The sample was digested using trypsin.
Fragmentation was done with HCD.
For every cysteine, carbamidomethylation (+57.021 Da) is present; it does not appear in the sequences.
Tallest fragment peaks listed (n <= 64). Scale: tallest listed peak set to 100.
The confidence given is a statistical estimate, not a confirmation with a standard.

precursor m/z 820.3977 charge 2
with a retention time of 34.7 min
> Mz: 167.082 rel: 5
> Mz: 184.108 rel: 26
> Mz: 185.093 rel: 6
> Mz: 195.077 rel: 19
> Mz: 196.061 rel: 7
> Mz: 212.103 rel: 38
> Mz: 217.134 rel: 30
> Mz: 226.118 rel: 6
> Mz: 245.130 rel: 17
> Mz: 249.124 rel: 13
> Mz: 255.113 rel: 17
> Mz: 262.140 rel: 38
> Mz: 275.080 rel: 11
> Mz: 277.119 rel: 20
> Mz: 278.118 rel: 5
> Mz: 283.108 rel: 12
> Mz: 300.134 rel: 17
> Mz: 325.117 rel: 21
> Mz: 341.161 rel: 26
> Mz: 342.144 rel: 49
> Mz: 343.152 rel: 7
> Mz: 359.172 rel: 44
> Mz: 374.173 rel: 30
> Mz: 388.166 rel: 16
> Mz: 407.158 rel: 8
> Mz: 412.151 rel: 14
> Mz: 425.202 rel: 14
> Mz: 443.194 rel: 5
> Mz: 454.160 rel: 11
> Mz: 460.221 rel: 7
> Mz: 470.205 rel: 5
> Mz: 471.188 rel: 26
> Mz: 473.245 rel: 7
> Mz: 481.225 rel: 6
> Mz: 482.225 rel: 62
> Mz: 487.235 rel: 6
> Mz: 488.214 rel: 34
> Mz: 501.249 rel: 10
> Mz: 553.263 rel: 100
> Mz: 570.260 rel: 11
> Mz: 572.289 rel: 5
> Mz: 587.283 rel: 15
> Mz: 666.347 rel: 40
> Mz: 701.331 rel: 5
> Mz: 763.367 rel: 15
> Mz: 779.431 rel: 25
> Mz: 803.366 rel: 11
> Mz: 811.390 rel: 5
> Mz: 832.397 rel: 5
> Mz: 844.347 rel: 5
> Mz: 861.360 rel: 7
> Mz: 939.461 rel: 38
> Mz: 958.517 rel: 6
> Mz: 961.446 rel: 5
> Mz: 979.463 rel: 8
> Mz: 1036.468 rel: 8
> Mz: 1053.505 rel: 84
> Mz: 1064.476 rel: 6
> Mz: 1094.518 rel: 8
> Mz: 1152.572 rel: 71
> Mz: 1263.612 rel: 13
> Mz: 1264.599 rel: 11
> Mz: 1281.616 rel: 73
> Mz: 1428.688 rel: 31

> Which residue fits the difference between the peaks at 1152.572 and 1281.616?
gap=129.044; residue=glutamate (E); residue mass=129.043

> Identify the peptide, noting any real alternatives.
NPFEVNCLIAGYDK (prob. 99%)

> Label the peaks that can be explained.
553.263 (y5), 1053.505 (y9), 1281.616 (y11), 1152.572 (y10), 482.225 (y4), 342.144 (b3-NH3), 359.172 (b3), 666.347 (y6), 262.140 (y2), 212.103 (b2), 939.461 (y8), 488.214 (b4), 1428.688 (y12), 217.134 (int(PF-CO)), 374.173 (int(PFE)), 341.161 (b3-H2O), 184.108 (a2), 471.188 (b4-NH3), 779.431 (y7), 277.119 (int(FE)), 195.077 (b2-NH3), 245.130 (int(PF)), 388.166 (int(NCL)), 587.283 (b5), 763.367 (y13^2), 425.202 (y3), 249.124 (int(FE-CO)), 1263.612 (y11-H2O), 275.080 (int(NC)), 570.260 (b5-NH3), 1264.599 (y11-NH3), 501.249 (int(NCLI)), 407.158 (int(AGYD)), 861.360 (b7), 460.221 (a4), 487.235 (int(VNCL)), 811.390 (parent-H2O^2), 470.205 (b4-H2O), 701.331 (b6)

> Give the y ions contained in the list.
y2, y3, y4, y5, y6, y7, y8, y9, y10, y11, y12 and y13.

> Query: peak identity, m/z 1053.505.
The peak at m/z 1053.505 comes from y9, that is, the last 9 residues (NCLIAGYDK), charge 1+.

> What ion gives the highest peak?
m/z 553.263 corresponds to y5, i.e. the last 5 residues (AGYDK), charge 1+.